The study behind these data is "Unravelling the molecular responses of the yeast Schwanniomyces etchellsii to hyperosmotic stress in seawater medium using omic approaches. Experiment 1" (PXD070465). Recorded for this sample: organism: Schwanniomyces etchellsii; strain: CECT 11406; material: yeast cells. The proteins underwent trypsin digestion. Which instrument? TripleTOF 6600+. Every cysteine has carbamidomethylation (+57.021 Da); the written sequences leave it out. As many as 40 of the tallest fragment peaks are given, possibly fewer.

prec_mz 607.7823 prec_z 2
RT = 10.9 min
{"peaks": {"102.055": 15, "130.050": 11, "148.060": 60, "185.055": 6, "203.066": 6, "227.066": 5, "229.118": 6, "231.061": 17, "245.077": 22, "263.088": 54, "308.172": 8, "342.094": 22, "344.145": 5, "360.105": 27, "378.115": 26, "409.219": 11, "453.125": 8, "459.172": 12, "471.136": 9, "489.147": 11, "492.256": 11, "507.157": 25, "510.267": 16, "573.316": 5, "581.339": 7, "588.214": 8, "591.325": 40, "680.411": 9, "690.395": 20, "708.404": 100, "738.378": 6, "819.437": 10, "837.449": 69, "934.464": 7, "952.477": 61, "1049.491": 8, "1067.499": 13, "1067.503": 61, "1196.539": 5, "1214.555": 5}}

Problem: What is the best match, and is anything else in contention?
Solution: GLHTTVVEDDE
Match confidence: high

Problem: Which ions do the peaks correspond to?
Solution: 102.055 is imm. E, 130.050 is y(1)-18, 148.060 is y(1), 203.066 is DD-28 internal, 229.118 is VE internal, 231.061 is DD internal, 245.077 is y(2)-18, 263.088 is y(2), 308.172 is b(3), 344.145 is VED internal, 360.105 is y(3)-18, 378.115 is y(3), 409.219 is b(4), 459.172 is VEDD internal, 489.147 is y(4)-18, 492.256 is b(5)-18, 507.157 is y(4), 510.267 is b(5), 588.214 is y(5)-18, 591.325 is b(6)-18, 680.411 is a(7), 690.395 is b(7)-18, 708.404 is b(7), 819.437 is b(8)-18, 837.449 is b(8), 934.464 is b(9)-18, 952.477 is b(9), 1049.491 is b(10)-18, 1067.499 is b(10), 1214.555 is parent

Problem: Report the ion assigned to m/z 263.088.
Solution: The ion y(2) accounts for m/z 263.088: the last 2 residues (DE), charge 1+.

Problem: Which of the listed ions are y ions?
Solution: y1, y2, y3 and y4.